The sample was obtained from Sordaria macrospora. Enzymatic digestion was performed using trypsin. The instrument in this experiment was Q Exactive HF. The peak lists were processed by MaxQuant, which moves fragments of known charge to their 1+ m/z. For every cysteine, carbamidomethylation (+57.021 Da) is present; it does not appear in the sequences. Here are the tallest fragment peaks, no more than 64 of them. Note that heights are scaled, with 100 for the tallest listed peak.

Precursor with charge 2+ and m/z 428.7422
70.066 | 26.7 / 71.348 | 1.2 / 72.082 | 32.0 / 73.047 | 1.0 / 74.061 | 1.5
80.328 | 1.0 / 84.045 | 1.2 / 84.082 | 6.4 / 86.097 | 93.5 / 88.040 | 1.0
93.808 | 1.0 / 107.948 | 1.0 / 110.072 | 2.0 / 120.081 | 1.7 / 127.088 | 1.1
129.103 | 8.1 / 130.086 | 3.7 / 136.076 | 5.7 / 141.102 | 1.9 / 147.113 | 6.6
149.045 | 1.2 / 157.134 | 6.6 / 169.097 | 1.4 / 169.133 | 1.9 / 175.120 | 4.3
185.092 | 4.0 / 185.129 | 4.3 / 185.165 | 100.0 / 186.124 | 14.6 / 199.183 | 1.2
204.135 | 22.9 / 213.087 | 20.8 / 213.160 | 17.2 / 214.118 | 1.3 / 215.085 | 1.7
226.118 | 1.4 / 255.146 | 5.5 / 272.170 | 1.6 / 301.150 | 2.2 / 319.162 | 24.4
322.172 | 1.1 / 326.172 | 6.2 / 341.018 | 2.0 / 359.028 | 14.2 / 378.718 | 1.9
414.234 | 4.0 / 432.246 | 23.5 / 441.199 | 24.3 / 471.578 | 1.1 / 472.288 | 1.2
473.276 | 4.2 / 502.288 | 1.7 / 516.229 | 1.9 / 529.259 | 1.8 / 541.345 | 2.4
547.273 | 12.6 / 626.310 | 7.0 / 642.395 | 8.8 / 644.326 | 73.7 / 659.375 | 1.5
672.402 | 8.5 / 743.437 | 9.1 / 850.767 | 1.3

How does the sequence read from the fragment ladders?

With m/z 428.7422 and charge 2+, the precursor has a neutral mass of 855.470 Da.

y series, read from the C-terminus, starting from water plus a proton (19.018):
y1 147.113: +128.095 = K
y2 204.135: +57.022 = G
y3 319.162: +115.027 = possibly D
y4 432.246: +113.084 = L/I
y5 547.273: +115.027 = D
y6 644.326: +97.053 = P
From the last y ion up to MH+: 212.15 = a gap that fits L/I + V (order open)

So far the sequence reads <212.15>PDL<115.027>GK, with masses in place of the unread parts. L = Leu or Ile.

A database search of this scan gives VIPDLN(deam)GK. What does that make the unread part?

VI weighs 212.152, for the gap of 212.15.
N(deam) weighs 115.027, for the gap of 115.027.
Its calculated mass is 855.470 Da, and the precursor gives 855.470.

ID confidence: very strong
Fragment matches:
y1 147.113
y2 204.135
y3 319.162
y4 432.246
y5 547.273
y6 644.326
b2 213.160
y1-H2O 129.103
y1-NH3 130.086
y2-H2O 186.124
y3-H2O 301.150
y4-H2O 414.234
y5-H2O 529.259
y6-H2O 626.310
a2 185.165
int. PD-CO 185.092
int. PD 213.087
int. IPD 326.172
int. PDLN(deam) 441.199
immonium P 70.066
immonium V 72.082
immonium K-NH3 84.082
immonium L/I 86.097
immonium D 88.040